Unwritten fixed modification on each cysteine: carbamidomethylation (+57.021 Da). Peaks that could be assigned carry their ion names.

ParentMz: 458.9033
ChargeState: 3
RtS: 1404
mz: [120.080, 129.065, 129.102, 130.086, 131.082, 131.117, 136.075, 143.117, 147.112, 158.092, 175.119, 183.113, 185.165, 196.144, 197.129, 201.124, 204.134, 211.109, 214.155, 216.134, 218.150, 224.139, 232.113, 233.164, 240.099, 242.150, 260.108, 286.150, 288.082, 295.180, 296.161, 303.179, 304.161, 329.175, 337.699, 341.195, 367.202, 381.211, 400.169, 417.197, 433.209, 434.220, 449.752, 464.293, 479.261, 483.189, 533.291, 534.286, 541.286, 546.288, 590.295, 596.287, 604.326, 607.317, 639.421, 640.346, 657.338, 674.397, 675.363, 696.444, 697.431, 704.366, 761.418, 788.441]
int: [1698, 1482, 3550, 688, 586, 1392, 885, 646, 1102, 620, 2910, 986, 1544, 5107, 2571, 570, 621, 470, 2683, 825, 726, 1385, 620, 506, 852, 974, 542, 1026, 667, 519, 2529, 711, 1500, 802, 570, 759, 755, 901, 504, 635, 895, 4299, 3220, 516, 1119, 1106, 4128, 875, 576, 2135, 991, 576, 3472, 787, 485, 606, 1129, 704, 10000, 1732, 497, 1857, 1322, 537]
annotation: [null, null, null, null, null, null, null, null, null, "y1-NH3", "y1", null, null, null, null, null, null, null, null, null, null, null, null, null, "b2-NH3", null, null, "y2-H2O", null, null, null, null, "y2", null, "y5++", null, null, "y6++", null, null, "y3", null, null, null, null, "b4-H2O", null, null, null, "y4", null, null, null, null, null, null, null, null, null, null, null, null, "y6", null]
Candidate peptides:
* QQEDISKLEER 99%
Precursor mass error: +6.8 ppm
Matched intensity: 15%
Backbone bonds with an ion: 6 of 10
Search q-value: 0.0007

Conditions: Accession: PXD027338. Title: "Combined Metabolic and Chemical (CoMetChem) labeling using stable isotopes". Species sampled: Mus musculus. Histones acid-extracted (0.2 M HCl) from nuclei, chemically acetylated with 13C4,D6-acetic anhydride in sodium borate, trypsin digested; nano-RP-LC-MS/MS on Orbitrap (Q Exactive Plus/Fusion Lumos), DDA with inclusion list for isobaric isotopologues. Conditions of this sample: strain: RAW 264.7; material: histones from macrophage cell nuclei; extract: acid extraction, chemical acetylation with 13C4,D6-acetic anhydride, tryptic digest; method: nano-LC-MS/MS, Orbitrap, DDA with inclusion list. Digestion enzyme: trypsin. For these spectra the fragmentation method was HCD.